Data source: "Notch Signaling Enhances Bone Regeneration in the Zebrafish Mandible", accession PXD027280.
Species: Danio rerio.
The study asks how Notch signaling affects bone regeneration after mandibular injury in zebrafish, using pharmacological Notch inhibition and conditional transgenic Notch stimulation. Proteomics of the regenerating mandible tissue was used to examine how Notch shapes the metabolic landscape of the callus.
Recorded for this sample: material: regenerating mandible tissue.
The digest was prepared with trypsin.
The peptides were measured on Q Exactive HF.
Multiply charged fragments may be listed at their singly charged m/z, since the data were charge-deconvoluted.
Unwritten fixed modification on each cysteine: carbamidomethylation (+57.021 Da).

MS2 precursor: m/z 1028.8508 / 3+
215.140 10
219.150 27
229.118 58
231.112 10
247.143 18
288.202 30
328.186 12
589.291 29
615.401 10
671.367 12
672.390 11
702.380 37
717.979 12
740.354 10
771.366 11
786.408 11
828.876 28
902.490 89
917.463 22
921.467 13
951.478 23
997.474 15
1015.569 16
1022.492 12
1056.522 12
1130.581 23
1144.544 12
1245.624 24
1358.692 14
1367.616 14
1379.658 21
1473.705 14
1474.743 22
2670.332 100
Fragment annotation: 288.202 y2; 589.291 y5; 702.380 y6; 902.490 y8; 1015.569 y9; 1245.624 y11; 1358.692 y12; 2670.332 y23; 229.118 b2; 328.186 b3; 219.150 int FV-CO; 247.143 int FV
Plausible peptides:
* EVVSPPTEEHLFFVDIDDISIIGEDLR | 0.90
Modifications: none
Chemical formula: C139H214N32O47
Monoisotopic mass: 3083.5339 Da
Error: -1.1 ppm
Intensity explained: 58%
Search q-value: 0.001
Measured neutral mass: 3083.531 Da
Order not shown by the fragments: E1-V2, P5-D15, S20-I21, G23-D25, L26-R27